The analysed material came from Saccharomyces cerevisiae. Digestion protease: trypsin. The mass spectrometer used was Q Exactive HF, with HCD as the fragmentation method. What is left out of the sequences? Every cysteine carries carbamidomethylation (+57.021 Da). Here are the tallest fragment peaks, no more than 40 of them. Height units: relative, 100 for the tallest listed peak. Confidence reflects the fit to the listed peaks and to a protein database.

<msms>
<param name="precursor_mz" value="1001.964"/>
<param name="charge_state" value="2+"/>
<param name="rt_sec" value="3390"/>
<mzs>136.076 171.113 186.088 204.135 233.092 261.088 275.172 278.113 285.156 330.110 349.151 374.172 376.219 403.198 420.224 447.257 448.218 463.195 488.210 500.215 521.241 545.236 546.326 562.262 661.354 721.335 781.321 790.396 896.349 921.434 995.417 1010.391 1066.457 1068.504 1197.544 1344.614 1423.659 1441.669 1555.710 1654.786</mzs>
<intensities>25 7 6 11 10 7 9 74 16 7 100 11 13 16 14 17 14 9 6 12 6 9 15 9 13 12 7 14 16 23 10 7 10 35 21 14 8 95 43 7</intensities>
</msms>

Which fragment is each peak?
| m/z | ion |
|---|---|
| 349.15 | b3 |
| 1441.67 | y13 |
| 278.11 | b2 |
| 1555.71 | y14 |
| 1068.50 | y10 |
| 136.08 | imm. Y |
| 921.43 | y9 |
| 1197.54 | y11 |
| 447.26 | y5 |
| 285.16 | NAV internal |
| 546.33 | y6 |
| 1344.61 | y12 |
| 420.22 | a4 |
| 448.22 | b4 |
| 790.40 | y8 |
| 376.22 | y4 |
| 661.35 | y7 |
| 721.34 | y13++ |
| 204.14 | y2 |
| 374.17 | PFE internal |
| 545.24 | b5-NH3 |
| 275.17 | y3 |
| 562.26 | b5 |
| 1423.66 | y13-H2O |
| 781.32 | PFEFME internal |
| 1654.79 | y15 |
| 171.11 | AV internal |
| 261.09 | b2-NH3 |
| 521.24 | PFEF internal |
| 186.09 | NA internal |

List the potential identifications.
YNAVNPFEFMEDVATAGK (confidence 99%)

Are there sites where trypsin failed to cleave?
None present.

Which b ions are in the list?
b2, b3, b4 and b5.

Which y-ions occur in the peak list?
y2, y3, y4, y5, y6, y7, y8, y9, y10, y11, y12, y13, y14 and y15.